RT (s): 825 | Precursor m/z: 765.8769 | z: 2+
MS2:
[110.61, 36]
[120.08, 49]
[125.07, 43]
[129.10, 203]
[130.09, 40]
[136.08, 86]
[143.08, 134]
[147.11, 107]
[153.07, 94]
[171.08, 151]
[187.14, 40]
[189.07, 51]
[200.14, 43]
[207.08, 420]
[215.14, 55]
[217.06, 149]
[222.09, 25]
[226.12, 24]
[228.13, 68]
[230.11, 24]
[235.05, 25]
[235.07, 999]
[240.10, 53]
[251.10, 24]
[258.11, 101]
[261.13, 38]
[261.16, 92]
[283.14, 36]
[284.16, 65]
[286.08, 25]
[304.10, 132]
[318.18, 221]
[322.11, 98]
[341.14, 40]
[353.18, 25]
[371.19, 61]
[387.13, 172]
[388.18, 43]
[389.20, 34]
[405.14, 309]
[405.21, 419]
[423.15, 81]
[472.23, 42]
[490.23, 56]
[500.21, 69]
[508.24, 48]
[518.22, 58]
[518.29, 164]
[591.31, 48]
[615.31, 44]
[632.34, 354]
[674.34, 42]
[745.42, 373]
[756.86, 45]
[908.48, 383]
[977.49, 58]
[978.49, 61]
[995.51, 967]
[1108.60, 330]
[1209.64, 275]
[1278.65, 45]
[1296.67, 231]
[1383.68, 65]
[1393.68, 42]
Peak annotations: 147.11 y(1), 261.16 y(2), 318.18 y(3), 405.21 y(4), 518.29 y(5), 632.34 y(6), 745.42 y(7), 908.48 y(8), 995.51 y(9), 1108.60 y(10), 1209.64 y(11), 1296.67 y(12), 235.07 b(2), 322.11 b(3), 423.15 b(4), 129.10 y(1)-H2O, 130.09 y(1)-NH3, 388.18 y(4)-NH3, 615.31 y(6)-NH3, 978.49 y(9)-NH3, 171.08 b(2)-CH4SO, 217.06 b(2)-H2O, 258.11 b(3)-CH4SO, 304.10 b(3)-H2O, 405.14 b(4)-H2O, 518.22 b(5)-H2O, 207.08 a(2), 187.14 internal TL-CO, 200.14 internal LN-CO, 215.14 internal TL, 228.13 internal LN, 251.10 internal SY, 389.20 internal SSTL, 136.08 immonium Y
Suggested sequence: M(+15.99)SSTLSYLNLSGNK (99%)
Modified residues: oxidation on M1
Elemental formula: C64H107N17O24S
Error: -0.2 ppm
Explained intensity: 82%
Bonds covered: 12 of 13
Protein: Protein CARMIL (carmil, Q95VZ3)
Residues: 328-341
Organism: Dictyostelium discoideum
Neutral mass: 1529.739 Da

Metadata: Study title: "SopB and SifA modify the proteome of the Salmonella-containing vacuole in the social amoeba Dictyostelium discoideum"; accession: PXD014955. The study's record names Dictyostelium discoideum and Salmonella enterica subsp. enterica serovar Typhimurium str. 14028S. Conditions of this sample: fraction: gel slice 3. Proteolysis was carried out with trypsin. Tandem mass spectra were obtained on Q Exactive by means of HCD fragmentation.